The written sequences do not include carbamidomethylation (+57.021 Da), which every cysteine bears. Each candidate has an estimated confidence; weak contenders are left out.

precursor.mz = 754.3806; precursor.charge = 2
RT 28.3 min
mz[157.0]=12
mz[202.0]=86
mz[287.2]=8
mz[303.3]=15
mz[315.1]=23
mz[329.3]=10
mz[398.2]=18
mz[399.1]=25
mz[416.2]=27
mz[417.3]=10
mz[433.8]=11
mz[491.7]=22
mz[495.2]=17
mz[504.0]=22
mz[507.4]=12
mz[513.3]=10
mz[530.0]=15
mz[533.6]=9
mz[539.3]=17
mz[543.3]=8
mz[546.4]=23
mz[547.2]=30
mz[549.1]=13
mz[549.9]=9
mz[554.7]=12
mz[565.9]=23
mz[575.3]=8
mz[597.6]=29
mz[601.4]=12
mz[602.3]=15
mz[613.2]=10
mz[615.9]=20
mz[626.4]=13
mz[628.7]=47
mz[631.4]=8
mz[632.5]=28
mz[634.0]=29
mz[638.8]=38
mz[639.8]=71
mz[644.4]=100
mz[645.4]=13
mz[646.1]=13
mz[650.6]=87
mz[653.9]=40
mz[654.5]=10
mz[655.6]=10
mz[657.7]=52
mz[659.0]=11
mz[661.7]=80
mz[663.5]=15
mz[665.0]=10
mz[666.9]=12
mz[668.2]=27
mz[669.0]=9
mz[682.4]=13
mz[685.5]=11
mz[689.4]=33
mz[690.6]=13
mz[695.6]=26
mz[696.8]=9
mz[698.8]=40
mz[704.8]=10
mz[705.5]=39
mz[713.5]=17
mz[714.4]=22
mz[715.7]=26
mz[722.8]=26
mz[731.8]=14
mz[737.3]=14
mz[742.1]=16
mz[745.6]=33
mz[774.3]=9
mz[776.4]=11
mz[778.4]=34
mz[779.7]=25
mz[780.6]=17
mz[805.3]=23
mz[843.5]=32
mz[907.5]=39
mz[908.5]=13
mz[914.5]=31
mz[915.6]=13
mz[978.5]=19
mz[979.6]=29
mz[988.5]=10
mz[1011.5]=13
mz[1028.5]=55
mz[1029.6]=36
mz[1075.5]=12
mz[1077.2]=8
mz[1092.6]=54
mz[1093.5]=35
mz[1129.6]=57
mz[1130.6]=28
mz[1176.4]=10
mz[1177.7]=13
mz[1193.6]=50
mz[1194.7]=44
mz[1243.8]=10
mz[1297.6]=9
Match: SNLTNAEM[+15.9949]TNLRK
Estimated probability: 99%
Modified residues: oxidation on M8 | Monoisotopic mass: 1506.7460 Da | Explained intensity: 26% | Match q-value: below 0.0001 | Precursor neutral mass: 1506.747 Da | Order not fixed by the main ion series: S1-N2, N5-A6, T9-L11, R12-K13
Assigned peaks:
b2 202.0
a3 287.2
y2 303.3
b3 315.1
b4-H2O or y3-H2O 398.2
b4-NH3 399.1
b4 or y3 416.2
b5-NH3 or y4-NH3 513.3
y10(2+) 597.6
b6 601.4
y5 631.4
y11(2+) 653.9
prec-H2O(2+) 745.6
y6 778.4
y7 907.5
y7+i 908.5
y8 or b9 978.5
b10-NH3 or y9-NH3 1075.5
y9 1092.6
y9+i 1093.5
y10 1193.6
y10+i 1194.7

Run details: The sample originates from Arabidopsis thaliana. The sample: treatment: CLE45 peptide; material: roots; dose: 20 nM; time: 3 h treatment; extract: anti-GFP immunoprecipitate, gel lane 15-250 kDa. The proteins had been digested by trypsin. The mass spectrometer was Orbitrap Fusion. Fragment m/z values are accurate only to about 0.5.